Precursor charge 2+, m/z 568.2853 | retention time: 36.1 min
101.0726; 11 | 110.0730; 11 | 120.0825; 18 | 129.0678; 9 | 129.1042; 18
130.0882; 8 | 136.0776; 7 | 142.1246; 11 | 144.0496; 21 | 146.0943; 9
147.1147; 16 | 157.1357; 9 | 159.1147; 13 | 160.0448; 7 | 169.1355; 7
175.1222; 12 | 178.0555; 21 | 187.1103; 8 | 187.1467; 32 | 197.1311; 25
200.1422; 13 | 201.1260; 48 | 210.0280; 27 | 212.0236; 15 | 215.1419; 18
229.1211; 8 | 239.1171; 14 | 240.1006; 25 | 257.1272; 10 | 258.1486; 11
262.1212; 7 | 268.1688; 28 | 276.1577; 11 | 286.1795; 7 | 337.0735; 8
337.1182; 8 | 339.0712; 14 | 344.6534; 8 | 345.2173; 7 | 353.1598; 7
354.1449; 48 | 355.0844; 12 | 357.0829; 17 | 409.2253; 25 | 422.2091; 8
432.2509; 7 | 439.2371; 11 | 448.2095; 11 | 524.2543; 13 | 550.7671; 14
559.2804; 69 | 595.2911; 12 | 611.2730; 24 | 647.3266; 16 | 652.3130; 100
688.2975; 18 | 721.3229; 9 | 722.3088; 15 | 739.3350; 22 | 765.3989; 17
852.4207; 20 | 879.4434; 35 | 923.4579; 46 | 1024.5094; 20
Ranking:
- QQNIGADFSR (0.99)
PTMs: none | Formula: C47H74N16O17 | Calculated mass: 1134.5418 Da | Share of listed intensity explained: 36% | Bonds covered: 7 of 9 | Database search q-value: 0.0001 | Observed mass: 1134.556 Da | Order not fixed by the main ion series: F8-S9
Interpreted peaks: {"y(1)": 175.1222, "y(3)": 409.2253, "y(4)": 524.2543, "y(5)": 595.2911, "y(6)": 652.3130, "y(7)": 765.3989, "y(8)": 879.4434, "b(2)": 257.1272, "b(2)-H2O": 239.1171, "b(2)-NH3": 240.1006, "b(3)-H2O": 353.1598, "b(3)-NH3": 354.1449, "a(1)": 101.0726, "parent-H2O++": 559.2804, "imm F": 120.0825}

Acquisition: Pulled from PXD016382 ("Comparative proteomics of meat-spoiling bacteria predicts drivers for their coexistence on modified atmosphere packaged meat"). Sample conditions: material: bacterial cells; medium: meat simulation medium; time: exponential growth phase. Protein cleavage by trypsin. Acquisition: HCD on Q Exactive HF-X.